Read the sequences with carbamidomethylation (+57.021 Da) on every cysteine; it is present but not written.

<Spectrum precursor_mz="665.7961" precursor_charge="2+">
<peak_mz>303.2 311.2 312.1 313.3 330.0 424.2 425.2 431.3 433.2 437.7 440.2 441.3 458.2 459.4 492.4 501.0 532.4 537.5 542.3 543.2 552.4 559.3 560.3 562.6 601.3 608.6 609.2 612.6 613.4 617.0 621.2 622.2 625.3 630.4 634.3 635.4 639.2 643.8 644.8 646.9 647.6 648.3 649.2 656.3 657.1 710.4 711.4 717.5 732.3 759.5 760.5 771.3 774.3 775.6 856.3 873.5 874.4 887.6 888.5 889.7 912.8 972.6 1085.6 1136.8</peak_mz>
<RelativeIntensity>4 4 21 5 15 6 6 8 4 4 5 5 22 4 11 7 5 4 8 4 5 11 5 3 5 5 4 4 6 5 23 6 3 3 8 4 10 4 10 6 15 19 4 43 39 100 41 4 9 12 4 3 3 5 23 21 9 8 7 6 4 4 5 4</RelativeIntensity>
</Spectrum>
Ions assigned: {"542.3": "y4", "613.4": "y5 +A", "710.4": "y6 +P", "873.5": "y7 +Y", "330.0": "b3 +(-nh3)-CSV", "458.2": "b4 +Q", "621.2": "b5 +Y", "424.2": "y3-NH3", "856.3": "y7-NH3", "492.4": "y8-H2O++", "440.2": "b4-H2O", "771.3": "b7-H2O", "312.1": "b3-H2O or y2", "543.2": "y4 M+1", "622.2": "b5 M+1", "711.4": "y6 M+1", "874.4": "y7 M+1"}
Interpretation: (-nh3)-CSVQYPATEHR
Confidence in the match: high
Molecular formula: C56H83N17O19S
Precursor mass error: +0.3 ppm
Matched intensity: 48%
Source protein: Centrosomal protein of 55 kDa (Cep55, Q8BT07)
Residues: 441-451
Precursor neutral mass: 1329.578 Da

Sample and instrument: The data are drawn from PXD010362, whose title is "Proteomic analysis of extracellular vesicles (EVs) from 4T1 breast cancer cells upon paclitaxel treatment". The biological material was derived from Mus musculus. The measurements were made on LTQ Orbitrap Elite. The fragment scans are low resolution (about ±0.5 m/z).